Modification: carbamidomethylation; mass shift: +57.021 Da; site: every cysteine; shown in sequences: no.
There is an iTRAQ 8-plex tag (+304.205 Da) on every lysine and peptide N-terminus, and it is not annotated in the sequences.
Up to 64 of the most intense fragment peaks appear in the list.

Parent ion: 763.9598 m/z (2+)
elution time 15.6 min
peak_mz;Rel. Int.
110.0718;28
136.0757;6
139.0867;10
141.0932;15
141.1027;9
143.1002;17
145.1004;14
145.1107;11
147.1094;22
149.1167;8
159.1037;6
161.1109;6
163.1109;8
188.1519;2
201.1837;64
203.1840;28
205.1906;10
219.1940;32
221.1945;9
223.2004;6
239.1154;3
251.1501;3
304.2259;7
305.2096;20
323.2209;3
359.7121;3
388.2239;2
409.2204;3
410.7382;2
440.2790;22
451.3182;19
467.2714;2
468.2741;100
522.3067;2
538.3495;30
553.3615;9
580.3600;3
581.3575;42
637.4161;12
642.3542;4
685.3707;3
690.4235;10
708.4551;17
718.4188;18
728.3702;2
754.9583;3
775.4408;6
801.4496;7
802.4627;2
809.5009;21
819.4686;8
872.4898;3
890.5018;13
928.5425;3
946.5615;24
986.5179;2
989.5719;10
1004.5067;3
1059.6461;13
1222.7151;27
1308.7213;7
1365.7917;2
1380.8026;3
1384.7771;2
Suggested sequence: YIHTAVSK
Confidence: high, 99%
Modified residues: only the fixed ones | Elemental formula: C56[13C]14H115N17[15N]2O18 | Share of listed intensity explained: 55% | Backbone bonds with an ion: 7 of 7 | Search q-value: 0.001 | Measured neutral mass: 1525.905 Da
Fragment matches: b1 = 468.2741 | b2 = 581.3575 | y2 = 538.3495 | immonium H = 110.0718 | y6 = 946.5615 | a1 = 440.2790 | y5 = 809.5009 | intact tag = 305.2096 | y1 = 451.3182 | b3 = 718.4188 | y4 = 708.4551 | b5 = 890.5018 | y7 = 1059.6461 | y3 = 637.4161 | a3 = 690.4235 | b6 = 989.5719 | a2 = 553.3615 | b4 = 819.4686 | b4-H2O = 801.4496 | immonium Y = 136.0757 | internal-IH = 251.1501 | internal-HT = 239.1154 | internal-HTAV = 409.2204 | b5-H2O = 872.4898 | precursor-H2O++ = 754.9583 | y6-H2O = 928.5425

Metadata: The biological source of the sample is Prorocentrum donghaiense. Sample conditions: material: cells; medium: K medium in filtered seawater (30 psu); itraq mix: 19, 22, 25 and 28 °C, two biological replicates each. Proteolysis was carried out with trypsin. Fragmentation: HCD; instrument: Q Exactive.